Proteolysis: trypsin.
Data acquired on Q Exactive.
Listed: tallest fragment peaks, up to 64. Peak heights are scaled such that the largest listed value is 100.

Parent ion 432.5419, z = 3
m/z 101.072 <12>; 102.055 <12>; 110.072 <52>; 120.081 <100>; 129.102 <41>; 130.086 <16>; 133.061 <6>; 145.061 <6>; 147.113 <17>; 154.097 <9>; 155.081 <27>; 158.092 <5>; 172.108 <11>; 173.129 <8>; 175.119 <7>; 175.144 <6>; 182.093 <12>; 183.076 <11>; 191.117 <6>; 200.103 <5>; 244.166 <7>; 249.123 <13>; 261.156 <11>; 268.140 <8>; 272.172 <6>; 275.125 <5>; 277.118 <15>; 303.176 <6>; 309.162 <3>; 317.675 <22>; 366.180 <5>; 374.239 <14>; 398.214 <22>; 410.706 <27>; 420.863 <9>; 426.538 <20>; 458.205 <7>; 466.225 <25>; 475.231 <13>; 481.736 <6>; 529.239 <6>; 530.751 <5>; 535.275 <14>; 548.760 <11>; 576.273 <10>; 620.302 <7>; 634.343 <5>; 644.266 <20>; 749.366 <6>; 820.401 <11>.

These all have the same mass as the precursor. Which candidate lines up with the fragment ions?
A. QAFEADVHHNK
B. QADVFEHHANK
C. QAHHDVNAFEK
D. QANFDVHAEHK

Choice A, QAFEADVHHNK.

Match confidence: 99%
Ion assignments:
m/z 101.072: a1
m/z 102.055: imm. E
m/z 110.072: imm. H
m/z 120.081: imm. F
m/z 129.102: y1-H2O
m/z 130.086: y1-NH3
m/z 147.113: y1
m/z 172.108: a2
m/z 182.093: b2-H2O
m/z 183.076: b2-NH3
m/z 200.103: b2
m/z 249.123: FE-CO internal
m/z 261.156: y2
m/z 268.140: y4^2
m/z 275.125: HH internal
m/z 277.118: FE internal
m/z 309.162: y5-NH3^2
m/z 317.675: y5^2
m/z 366.180: y6-H2O^2
m/z 398.214: y3
m/z 410.706: y7^2
m/z 426.538: parent-H2O^3
m/z 458.205: b4-H2O
m/z 466.225: y8-H2O^2
m/z 475.231: y8^2
m/z 529.239: b5-H2O
m/z 535.275: y4
m/z 548.760: y9^2
m/z 634.343: y5
m/z 644.266: b6-H2O
m/z 749.366: y6
m/z 820.401: y7